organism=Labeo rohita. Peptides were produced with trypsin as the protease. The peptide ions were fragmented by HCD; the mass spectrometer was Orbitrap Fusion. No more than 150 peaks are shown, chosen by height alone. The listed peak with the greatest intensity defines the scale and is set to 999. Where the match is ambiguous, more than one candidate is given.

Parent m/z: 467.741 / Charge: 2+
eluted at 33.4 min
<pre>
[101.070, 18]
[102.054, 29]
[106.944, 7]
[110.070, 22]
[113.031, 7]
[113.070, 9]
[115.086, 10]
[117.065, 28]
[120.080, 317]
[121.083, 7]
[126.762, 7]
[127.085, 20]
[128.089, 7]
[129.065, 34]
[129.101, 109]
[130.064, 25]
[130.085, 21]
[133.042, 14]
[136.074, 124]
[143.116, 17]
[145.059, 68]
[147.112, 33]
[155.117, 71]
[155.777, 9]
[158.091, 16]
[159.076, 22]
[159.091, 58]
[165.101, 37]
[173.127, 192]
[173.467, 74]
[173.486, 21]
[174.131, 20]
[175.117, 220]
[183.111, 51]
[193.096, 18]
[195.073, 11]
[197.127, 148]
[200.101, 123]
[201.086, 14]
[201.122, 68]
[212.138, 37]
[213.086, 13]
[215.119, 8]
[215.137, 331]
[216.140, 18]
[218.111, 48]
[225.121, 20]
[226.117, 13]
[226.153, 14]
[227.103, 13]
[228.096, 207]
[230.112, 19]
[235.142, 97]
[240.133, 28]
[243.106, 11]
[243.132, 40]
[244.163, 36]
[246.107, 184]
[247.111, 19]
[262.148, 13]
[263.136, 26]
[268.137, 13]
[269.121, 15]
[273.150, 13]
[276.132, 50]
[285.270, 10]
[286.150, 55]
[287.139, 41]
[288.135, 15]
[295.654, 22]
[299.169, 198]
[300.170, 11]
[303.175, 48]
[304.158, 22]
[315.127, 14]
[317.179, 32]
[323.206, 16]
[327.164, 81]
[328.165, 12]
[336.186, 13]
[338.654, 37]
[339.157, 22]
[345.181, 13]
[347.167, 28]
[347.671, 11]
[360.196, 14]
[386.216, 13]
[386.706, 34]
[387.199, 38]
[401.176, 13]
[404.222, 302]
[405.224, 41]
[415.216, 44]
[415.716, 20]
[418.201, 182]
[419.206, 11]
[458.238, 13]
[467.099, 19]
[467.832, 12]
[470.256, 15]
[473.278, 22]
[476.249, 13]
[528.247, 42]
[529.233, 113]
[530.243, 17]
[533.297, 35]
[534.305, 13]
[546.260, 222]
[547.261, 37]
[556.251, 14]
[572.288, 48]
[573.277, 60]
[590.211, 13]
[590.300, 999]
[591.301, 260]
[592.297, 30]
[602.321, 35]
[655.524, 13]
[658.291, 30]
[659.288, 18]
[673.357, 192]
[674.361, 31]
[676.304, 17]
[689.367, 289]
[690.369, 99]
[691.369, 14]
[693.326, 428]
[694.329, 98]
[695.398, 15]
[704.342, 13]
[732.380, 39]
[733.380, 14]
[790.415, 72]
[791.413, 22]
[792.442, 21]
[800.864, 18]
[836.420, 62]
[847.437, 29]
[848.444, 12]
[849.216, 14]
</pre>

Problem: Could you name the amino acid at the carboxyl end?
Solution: Residue: arginine (R).

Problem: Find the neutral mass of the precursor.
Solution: 933.467 Da [(m/z − 1.00728) × 2].

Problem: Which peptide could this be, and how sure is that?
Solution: SGTVWTQR
Posterior probability: 0.99

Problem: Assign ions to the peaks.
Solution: y_1 at 175.117, y_2 at 303.175, y_3 at 404.222, y_4 at 590.300, y_4^2 at 295.654, y_5 at 689.367, y_6 at 790.415, y_7 at 847.437, b_2 at 145.059, b_3 at 246.107, y_1-NH3 at 158.091, y_2-NH3 at 286.150, y_3-H2O at 386.216, y_3-NH3 at 387.199, y_4-H2O at 572.288, y_4-NH3 at 573.277, y_4-NH3^2 at 287.139, y_5-H2O^2 at 336.186, y_6-H2O^2 at 386.706, y_7-H2O^2 at 415.216, b_3-H2O at 228.096, b_4-H2O at 327.164, a_2 at 117.065, a_3 at 218.111, internal GT at 159.076, internal TV-CO at 173.127, internal TV-H2O at 183.111, internal TV at 201.122, internal TQ at 230.112, imm(Q) at 101.070, imm(W) at 159.091, internal TV-CO M+1 at 174.131, b_3 M+1 at 247.111, b_4-H2O M+1 at 328.165, y_3 M+1 at 405.224, y_7-H2O^2 M+1 at 415.716, y_4 M+1 at 591.301, y_5 M+1 at 690.369, y_5 M+2 at 691.369, y_6 M+1 at 791.413, y_7 M+1 at 848.444

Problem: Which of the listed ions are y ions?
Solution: y1, y2, y3, y4, y5, y6 and y7.